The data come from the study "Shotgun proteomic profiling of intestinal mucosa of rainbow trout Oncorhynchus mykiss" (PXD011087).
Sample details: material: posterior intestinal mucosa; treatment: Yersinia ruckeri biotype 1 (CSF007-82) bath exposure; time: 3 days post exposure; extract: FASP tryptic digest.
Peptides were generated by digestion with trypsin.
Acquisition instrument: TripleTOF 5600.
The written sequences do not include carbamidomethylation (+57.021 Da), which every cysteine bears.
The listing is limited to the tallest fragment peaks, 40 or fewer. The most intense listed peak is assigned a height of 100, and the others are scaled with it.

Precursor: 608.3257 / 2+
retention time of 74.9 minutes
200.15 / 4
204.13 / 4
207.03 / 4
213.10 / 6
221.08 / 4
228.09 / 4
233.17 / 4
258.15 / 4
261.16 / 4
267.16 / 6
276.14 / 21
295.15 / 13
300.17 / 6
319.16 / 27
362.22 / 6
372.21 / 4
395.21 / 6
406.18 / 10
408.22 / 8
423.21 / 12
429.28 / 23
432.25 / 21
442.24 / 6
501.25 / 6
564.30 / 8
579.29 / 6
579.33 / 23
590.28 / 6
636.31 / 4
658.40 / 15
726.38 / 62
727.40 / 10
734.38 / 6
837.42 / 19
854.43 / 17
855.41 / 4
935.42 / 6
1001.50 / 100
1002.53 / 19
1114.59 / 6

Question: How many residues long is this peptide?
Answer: 10 residues in total.

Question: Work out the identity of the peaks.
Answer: 319.16 y3 | 432.25 y4 | 726.38 y6 | 854.43 y7 | 1001.50 y8 | 1114.59 y9 | 837.42 y7-NH3 | 276.14 int FQ | 423.21 int FQF

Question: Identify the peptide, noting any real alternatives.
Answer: TLFQFFLGDK - 99%

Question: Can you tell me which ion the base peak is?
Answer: You are looking at y8 at m/z 1001.50, which corresponds to the last 8 residues (FQFFLGDK), charge 1+.

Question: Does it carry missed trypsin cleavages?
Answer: None present.

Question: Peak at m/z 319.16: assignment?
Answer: The peak at m/z 319.16 is the ion y3, which here means the last 3 residues (GDK), charge 1+.

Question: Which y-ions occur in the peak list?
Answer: y3, y4, y6, y7, y8 and y9.